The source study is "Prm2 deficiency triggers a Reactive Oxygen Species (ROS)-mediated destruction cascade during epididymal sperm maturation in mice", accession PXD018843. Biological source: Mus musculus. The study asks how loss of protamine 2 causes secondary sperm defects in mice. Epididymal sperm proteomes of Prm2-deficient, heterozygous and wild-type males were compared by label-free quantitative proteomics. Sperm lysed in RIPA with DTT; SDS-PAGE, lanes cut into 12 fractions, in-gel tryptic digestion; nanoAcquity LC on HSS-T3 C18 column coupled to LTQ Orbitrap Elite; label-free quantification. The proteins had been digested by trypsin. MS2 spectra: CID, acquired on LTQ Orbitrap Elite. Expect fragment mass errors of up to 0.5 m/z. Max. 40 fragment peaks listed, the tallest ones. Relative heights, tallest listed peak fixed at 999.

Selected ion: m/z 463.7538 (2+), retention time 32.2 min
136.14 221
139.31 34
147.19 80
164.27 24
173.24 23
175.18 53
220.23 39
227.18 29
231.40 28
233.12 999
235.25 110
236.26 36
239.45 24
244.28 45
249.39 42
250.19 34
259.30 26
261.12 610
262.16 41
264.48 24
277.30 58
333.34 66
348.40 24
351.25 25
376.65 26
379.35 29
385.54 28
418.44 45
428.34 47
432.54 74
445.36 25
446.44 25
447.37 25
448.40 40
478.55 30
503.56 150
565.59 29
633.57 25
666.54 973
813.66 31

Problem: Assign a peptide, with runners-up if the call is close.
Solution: LFYAVGEK
Confidence: 99%
Lower-ranked matches: none found

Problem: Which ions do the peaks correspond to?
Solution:
147.19 y1 +K
333.34 y3 +GE
432.54 y4 +V
503.56 y5 +A
666.54 y6 +Y
813.66 y7 +F
261.12 b2 +LF
259.30 y2-NH3
633.57 b6-H2O
233.12 a2
136.14 imm. Y